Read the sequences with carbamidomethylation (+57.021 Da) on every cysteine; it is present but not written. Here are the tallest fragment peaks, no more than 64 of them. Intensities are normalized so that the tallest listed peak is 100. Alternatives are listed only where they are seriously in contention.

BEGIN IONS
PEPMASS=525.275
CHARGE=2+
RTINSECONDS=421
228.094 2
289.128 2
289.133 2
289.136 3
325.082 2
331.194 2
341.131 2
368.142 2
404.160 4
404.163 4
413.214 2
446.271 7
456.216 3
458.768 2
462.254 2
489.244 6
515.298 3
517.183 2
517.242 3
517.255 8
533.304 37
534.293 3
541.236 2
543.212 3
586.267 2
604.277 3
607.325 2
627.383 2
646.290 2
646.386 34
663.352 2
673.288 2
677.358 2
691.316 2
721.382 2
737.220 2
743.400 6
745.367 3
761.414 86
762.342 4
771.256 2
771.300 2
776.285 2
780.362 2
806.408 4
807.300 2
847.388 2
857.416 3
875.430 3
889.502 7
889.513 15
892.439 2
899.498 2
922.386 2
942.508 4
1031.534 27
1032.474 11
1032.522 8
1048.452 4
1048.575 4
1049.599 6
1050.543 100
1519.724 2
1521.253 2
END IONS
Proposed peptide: KCDVTSALR (0.90) or CKDVTSALR (0.05)
The order of two neighbouring residues is in doubt.
Mods: only the fixed ones
Molecular formula: C42H76N14O15S
Theoretical neutral mass: 1048.5335 Da
Intensity explained: 33%
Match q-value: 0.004
Taxon: Mus musculus
Labelled peaks (top candidate): 289.133: b2 | 404.160: b3 | 446.271: y4 | 586.267: b5-H2O | 604.277: b5 | 646.386: y6 | 691.316: b6 | 743.400: y7-H2O | 761.414: y7 | 762.342: b7 | 857.416: b8-H2O | 875.430: b8

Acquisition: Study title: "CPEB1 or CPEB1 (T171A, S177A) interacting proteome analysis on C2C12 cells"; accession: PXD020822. Organism: Mus musculus. The study asks whether the RNA-binding protein CPEB1 interacts with the translation machinery and whether this depends on its phosphorylation. C2C12 myoblasts were transfected with mVenus-tagged wild-type CPEB1 or a phospho-dead mutant (T171A, S177A). Lysates were immunoprecipitated with an mVenus antibody or control IgG, and the precipitates were analysed by mass spectrometry to identify interacting proteins. Sample conditions: strain: C2C12; material: myoblast cells; treatment: mVenus antibody immunoprecipitation; time: 48 hours after transfection; medium: DMEM with 10% fetal bovine serum. Proteolysis: trypsin. Run on timsTOF Pro.